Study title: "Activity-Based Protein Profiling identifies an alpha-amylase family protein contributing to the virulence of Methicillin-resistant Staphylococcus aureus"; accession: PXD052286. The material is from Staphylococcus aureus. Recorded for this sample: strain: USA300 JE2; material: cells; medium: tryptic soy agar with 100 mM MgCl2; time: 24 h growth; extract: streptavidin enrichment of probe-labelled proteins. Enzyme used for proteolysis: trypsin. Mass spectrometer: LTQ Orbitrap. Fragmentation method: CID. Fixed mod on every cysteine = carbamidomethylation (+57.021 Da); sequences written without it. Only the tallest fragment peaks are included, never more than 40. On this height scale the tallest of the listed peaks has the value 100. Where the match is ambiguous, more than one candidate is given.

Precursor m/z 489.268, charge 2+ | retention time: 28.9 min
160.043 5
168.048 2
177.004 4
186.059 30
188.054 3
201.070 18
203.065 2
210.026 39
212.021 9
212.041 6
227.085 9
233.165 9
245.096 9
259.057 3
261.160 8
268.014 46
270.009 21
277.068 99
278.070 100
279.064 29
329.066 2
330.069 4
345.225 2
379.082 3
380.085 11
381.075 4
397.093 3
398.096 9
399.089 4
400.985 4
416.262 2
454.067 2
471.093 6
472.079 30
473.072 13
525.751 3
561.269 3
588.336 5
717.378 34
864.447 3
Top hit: LFEDVNIK - 90%
Mods: none; Elemental formula: C45H72N10O14; Theoretical neutral mass: 976.5229 Da; Share of listed intensity explained: 10%; Bonds covered: 3 of 7; Observed mass: 976.521 Da; Order not fixed by the main ion series: D4-K8
Ions assigned: 717.378 -> y6, 233.165 -> a2, 261.160 -> b2, 588.336 -> y5, 864.447 -> y7